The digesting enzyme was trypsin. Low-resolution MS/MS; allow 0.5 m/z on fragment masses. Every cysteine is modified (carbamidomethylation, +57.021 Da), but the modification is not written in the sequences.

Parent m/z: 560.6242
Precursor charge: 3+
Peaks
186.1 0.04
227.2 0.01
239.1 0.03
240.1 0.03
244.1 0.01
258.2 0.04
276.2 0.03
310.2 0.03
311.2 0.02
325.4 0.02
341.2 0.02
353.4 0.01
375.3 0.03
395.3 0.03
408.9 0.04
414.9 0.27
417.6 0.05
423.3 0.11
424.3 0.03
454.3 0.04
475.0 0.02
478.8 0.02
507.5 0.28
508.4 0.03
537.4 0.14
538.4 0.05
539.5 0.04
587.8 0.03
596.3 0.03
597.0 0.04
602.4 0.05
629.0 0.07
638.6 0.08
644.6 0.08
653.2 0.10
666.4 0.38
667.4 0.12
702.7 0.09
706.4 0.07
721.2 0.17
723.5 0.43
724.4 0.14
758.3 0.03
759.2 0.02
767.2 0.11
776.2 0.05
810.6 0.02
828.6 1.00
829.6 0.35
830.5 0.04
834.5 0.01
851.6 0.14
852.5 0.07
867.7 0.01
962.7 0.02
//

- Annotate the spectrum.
  y(2)+ 276.2; y(3)+ 375.3; y(5)+ 602.4; y(7)+ 828.6; y(7)++ 414.9; y(8)++ 478.8; y(9)++ 507.5; y(11)++ 629.0; y(13)++ 721.2; b(11)++ 597.0; b(12)++ 653.2; b(13)++ 702.7; b(14)++ 767.2; y(2)-H2O+ 258.2; b(7)-H2O+ 706.4; y(7)+ M+1 829.6

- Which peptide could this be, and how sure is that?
  (-17.03)-QQALNEGKPENIVEK - 0.99

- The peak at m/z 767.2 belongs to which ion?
  The peak at m/z 767.2 is b(14)++: the first 14 residues (QQALNEGKPENIVE), charge 2+.